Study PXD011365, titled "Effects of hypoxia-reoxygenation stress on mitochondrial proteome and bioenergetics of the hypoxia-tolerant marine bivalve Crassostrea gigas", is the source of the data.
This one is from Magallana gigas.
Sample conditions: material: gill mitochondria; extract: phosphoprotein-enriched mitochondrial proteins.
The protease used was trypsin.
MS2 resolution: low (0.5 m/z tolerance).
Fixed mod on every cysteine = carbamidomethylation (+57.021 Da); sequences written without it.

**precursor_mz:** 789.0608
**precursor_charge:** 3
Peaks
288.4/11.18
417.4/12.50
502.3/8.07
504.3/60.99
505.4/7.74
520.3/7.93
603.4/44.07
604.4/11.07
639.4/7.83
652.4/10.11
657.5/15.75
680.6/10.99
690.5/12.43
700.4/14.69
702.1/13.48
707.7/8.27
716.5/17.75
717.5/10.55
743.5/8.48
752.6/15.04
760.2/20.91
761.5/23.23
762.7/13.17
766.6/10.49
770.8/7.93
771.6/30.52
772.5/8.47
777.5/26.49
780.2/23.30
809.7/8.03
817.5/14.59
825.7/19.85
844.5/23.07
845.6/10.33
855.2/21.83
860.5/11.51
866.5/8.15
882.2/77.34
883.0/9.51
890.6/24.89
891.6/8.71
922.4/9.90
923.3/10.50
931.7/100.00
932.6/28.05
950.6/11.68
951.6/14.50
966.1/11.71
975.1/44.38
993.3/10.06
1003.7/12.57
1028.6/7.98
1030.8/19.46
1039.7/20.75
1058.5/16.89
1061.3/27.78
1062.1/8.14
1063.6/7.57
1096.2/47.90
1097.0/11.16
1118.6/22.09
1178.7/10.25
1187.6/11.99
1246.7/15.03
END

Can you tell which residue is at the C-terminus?
Arginine, symbol R.

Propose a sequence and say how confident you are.
MLPTTIADNAGYDSAQLVSELR
Certainty: almost certain, 99%

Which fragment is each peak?
417.4 y3 +ELR; 504.3 y4 +S; 603.4 y5 +V; 716.5 y6 +L; 844.5 y7 +Q; 855.2 y16++; 1061.3 y20++; 657.5 b6; 1028.6 b10; 761.5 b15++; 825.7 b16++ +Q; 882.2 b17++ +L; 931.7 b18++ +V; 975.1 b19++ +S; 1039.7 b20++ +E; 1096.2 b21++ +L; 1003.7 y19-H2O++; 639.4 b6-H2O; 966.1 b19-H2O++; 1030.8 b20-H2O++; 505.4 y4 isotope; 604.4 y5 isotope; 717.5 y6 isotope; 845.6 y7 isotope

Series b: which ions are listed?
b6, b10, b15, b16, b17, b18, b19, b20 and b21.